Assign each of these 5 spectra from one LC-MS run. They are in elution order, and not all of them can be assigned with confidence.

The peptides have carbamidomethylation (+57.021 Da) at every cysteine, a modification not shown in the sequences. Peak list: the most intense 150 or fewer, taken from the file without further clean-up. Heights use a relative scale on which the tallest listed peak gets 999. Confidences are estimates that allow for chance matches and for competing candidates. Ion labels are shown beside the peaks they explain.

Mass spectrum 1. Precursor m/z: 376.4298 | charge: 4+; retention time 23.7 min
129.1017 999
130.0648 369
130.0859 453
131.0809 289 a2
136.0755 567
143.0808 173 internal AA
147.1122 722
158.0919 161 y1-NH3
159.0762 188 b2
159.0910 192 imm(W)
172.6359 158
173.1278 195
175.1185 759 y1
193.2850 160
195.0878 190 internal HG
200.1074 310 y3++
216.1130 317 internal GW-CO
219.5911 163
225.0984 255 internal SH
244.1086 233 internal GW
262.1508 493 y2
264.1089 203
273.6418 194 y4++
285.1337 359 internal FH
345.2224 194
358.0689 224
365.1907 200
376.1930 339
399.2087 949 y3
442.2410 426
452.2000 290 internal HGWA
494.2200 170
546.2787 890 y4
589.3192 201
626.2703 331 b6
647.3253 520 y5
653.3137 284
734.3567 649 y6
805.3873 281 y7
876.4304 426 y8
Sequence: ASSHGWAASTFHSR as its M+1 isotope [99%]

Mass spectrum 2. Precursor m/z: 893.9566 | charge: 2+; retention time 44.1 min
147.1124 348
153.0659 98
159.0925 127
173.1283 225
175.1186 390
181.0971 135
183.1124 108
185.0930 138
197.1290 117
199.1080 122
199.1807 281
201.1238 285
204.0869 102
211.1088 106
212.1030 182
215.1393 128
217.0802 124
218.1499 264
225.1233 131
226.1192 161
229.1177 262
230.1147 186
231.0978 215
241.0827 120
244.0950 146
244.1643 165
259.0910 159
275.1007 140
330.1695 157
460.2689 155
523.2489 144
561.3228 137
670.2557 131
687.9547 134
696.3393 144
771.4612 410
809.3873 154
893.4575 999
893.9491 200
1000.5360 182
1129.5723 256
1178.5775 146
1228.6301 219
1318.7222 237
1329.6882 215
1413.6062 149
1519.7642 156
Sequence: unassigned

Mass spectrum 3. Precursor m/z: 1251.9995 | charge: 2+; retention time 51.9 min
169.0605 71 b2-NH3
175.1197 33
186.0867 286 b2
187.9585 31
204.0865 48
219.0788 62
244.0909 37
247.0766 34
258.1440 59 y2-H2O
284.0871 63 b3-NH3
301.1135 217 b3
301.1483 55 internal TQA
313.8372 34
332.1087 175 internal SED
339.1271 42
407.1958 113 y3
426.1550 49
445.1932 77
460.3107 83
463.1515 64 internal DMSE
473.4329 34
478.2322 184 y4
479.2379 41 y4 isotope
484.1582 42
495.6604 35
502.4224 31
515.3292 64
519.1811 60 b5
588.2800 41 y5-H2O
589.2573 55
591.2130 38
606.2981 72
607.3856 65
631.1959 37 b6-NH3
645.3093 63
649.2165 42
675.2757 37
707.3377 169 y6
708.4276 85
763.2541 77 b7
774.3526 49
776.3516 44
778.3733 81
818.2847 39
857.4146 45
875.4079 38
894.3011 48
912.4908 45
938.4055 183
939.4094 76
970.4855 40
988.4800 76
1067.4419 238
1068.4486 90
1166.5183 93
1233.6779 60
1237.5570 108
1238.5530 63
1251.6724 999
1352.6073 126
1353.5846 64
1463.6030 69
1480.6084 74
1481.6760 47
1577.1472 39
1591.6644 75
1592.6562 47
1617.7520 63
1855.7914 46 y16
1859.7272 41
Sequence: NADMSEDM[+15.9949]QADAIECVTQAMEK [90%]

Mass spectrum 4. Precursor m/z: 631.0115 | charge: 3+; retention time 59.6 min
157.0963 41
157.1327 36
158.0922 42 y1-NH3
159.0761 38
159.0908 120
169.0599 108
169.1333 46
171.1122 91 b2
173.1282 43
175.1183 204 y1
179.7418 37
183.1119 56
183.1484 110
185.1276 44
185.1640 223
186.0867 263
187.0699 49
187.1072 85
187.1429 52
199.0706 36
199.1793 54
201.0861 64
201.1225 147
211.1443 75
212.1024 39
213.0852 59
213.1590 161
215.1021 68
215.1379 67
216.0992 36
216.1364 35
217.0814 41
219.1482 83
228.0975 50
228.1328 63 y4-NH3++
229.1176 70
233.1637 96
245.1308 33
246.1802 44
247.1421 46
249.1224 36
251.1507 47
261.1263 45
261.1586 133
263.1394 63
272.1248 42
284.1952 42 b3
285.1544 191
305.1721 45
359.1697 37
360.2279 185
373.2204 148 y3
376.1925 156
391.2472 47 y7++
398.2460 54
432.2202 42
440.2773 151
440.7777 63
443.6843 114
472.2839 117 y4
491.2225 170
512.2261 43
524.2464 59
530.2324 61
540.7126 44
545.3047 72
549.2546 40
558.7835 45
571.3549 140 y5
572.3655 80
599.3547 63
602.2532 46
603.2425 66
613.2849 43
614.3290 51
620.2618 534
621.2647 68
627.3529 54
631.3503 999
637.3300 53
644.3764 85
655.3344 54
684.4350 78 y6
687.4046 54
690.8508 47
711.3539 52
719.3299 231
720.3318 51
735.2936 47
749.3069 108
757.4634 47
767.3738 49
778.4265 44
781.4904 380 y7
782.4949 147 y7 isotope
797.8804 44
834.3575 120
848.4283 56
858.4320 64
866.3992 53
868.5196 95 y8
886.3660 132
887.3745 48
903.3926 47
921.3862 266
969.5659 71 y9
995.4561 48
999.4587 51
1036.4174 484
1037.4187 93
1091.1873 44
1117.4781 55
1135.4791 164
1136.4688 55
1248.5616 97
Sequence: GLIGMSFTNTSPLVVPTR as its M+1 isotope [98%]

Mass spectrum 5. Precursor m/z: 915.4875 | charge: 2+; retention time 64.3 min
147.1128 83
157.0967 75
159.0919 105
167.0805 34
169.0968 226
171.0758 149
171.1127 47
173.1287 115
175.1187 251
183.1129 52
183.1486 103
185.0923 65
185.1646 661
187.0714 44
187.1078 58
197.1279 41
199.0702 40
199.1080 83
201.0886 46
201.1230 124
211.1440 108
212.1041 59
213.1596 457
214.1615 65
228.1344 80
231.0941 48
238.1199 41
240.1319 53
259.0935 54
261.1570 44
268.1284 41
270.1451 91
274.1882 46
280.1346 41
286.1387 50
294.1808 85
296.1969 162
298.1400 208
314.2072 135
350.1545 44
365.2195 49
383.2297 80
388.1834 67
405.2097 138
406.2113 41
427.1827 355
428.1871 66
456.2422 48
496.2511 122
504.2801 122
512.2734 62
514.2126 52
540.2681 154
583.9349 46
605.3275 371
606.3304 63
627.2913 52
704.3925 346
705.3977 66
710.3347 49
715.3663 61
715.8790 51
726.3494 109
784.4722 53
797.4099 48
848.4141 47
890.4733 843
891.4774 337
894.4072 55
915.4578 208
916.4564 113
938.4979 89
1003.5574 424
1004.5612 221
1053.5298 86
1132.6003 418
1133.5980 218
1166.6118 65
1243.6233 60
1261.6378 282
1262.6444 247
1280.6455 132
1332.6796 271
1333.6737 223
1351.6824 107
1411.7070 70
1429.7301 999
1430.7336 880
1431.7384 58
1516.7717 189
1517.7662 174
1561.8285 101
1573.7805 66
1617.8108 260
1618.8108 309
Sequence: no confident match

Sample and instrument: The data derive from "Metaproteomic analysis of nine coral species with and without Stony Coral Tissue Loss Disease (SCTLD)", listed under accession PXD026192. Experimental condition: organism: Dichocoenia stokesii; material: coral nubbin (tissue with skeleton). The digesting enzyme was trypsin. MS instrument: Orbitrap Fusion Lumos.